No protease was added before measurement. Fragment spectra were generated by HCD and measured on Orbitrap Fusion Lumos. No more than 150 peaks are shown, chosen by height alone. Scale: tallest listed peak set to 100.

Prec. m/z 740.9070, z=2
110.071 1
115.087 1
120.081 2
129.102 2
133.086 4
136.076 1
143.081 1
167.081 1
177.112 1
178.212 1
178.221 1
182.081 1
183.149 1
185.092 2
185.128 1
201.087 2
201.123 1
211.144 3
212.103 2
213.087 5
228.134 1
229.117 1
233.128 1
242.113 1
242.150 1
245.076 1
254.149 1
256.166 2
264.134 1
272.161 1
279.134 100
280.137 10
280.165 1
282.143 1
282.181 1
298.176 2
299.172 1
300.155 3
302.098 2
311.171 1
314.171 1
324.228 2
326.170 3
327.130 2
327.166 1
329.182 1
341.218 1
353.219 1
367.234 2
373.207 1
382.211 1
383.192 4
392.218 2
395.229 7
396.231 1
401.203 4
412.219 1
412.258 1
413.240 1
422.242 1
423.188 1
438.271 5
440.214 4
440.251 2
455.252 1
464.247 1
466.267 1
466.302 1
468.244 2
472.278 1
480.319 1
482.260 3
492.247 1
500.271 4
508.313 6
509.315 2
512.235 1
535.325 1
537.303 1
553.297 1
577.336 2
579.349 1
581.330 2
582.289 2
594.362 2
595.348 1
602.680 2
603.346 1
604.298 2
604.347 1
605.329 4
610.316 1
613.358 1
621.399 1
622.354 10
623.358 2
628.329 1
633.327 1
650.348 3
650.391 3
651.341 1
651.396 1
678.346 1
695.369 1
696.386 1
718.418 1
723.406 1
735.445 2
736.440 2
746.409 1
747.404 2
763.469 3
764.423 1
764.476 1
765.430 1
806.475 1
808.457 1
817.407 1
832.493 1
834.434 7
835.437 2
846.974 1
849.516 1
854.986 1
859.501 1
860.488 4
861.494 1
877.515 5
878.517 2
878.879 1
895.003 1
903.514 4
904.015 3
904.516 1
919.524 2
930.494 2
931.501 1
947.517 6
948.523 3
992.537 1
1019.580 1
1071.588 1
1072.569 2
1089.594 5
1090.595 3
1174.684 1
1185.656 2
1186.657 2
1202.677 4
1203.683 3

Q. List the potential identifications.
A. AALPSPILNPDIPY (prob. 0.99)

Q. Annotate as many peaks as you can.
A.
279.134 y2
280.137 y2 M+1
622.354 int. PSPILN
395.229 int. LPSP
508.313 int. PSPIL
213.087 int. PD
1089.594 b11
438.271 int. PILN
877.515 b9
1202.677 b12
860.488 b9-NH3
440.214 int. LNPD
326.170 int. PDI
1090.595 b11 M+1
650.348 int. PILNPD
650.391 b7
1203.683 b12 M+1
763.469 b8
211.144 int. LP
1072.569 b11-NH3
324.228 int. PIL
623.358 int. PSPILN M+1
604.298 y5
878.517 b9 M+1
212.103 int. NP
509.315 int. PSPIL M+1
327.130 int. NPD
440.251 b5
185.092 int. PS
256.166 b3
298.176 int. LPS
1186.657 b12-NH3 M+1
1185.656 b12-NH3
392.218 y3
861.494 b9-NH3 M+1
182.081 y1
143.081 b2
183.149 int. LP-CO
201.123 int. DI-CO
764.476 b8 M+1
412.258 a5
353.219 b4
1174.684 a12
537.303 b6
264.134 int. PSP-H2O
396.231 int. LPSP M+1
422.242 b5-H2O
167.081 int. PS-H2O
849.516 a9
185.128 int. AL
136.076 Imm-Y
280.165 int. LPS-H2O
282.143 int. PSP
859.501 b9-H2O
115.087 a2
228.134 int. LN
535.325 int. PILNP
1071.588 b11-H2O
341.218 int. ILN
651.396 b7 M+1
282.181 int. ALP
229.117 int. DI

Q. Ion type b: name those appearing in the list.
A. b2, b3, b4, b5, b6, b7, b8, b9, b11 and b12.

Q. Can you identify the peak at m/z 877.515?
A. m/z 877.515 is b9: the first 9 residues (AALPSPILN), charge 1+.